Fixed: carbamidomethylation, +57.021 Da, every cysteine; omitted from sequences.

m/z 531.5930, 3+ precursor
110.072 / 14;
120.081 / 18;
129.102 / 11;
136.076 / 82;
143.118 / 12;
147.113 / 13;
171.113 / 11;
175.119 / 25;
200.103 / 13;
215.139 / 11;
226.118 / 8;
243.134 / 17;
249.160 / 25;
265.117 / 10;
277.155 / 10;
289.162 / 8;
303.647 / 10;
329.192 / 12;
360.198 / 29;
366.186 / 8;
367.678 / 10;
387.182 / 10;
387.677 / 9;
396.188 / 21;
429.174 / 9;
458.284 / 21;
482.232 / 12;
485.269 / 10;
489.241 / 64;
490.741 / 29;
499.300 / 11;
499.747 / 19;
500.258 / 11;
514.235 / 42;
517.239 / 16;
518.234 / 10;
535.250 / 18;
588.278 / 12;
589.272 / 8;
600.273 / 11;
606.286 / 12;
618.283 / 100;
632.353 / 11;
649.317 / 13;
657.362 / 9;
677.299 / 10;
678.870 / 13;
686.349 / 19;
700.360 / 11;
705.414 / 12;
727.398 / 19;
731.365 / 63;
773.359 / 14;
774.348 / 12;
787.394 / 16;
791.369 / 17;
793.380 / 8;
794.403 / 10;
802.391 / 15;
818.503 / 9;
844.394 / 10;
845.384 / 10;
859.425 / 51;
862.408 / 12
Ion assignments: y1 = 175.119, y2 = 289.162, y3 = 360.198, y4 = 489.241, y5 = 618.283, y6 = 731.365, y6^2+ = 366.186, y8 = 859.425, b2 = 200.103, b5 = 535.250, b6 = 606.286, b8 = 791.369, b9 = 862.408, y5-H2O = 600.273, b5-H2O = 517.239, b6-H2O = 588.278, b8-H2O = 773.359, b9-H2O = 844.394, b9-NH3 = 845.384, internal-LE-CO = 215.139, internal-LE = 243.134, internal-YT = 265.117, Imm-Y = 136.076
Possible sequences:
1) QAYTAAQGALEEANR: 99%
Formula: C66H105N21O25; Theoretical neutral mass: 1591.7590 Da; Precursor mass error: -1.2 ppm; Intensity explained: 52%; Bond coverage: 11 of 14; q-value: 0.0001; Protein match: ATP synthase epsilon chain (atpC, P26533); Protein positions: 94-108; Neutral mass: 1591.757 Da

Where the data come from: Derived from Synechocystis sp. PCC 6803 substr. GT-S. Enzyme: trypsin. MS instrument: Q Exactive HF.